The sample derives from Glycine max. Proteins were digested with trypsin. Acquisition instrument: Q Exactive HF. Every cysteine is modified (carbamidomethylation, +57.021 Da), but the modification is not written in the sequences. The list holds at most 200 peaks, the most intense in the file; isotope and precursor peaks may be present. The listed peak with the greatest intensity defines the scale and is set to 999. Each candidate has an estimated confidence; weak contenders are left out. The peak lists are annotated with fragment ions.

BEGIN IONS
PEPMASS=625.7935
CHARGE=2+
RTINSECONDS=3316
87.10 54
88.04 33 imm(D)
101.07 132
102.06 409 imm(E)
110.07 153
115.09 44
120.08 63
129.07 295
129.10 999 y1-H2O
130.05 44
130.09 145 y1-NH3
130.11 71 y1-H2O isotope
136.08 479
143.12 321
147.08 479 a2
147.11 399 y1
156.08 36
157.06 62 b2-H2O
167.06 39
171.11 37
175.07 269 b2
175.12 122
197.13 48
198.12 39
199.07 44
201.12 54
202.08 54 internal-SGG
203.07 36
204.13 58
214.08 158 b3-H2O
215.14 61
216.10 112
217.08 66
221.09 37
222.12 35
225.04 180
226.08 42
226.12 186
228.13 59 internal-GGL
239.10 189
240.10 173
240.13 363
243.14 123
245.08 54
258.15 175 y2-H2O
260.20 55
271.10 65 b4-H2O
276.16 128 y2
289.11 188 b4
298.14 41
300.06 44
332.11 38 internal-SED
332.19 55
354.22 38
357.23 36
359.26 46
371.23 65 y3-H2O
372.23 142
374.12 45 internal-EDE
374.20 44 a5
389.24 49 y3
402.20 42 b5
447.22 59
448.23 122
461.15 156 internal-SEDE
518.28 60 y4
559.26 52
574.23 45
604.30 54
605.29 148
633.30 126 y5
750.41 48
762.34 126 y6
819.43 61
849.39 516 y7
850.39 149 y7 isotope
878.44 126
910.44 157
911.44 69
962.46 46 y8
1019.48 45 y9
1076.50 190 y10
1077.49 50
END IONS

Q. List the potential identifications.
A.
#1 SSGGLSEDEIEK (prob. 0.99)

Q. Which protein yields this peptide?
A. Heat shock 70 kDa protein, mitochondrial (LOC100814039, I1ME25), residues 546 to 557.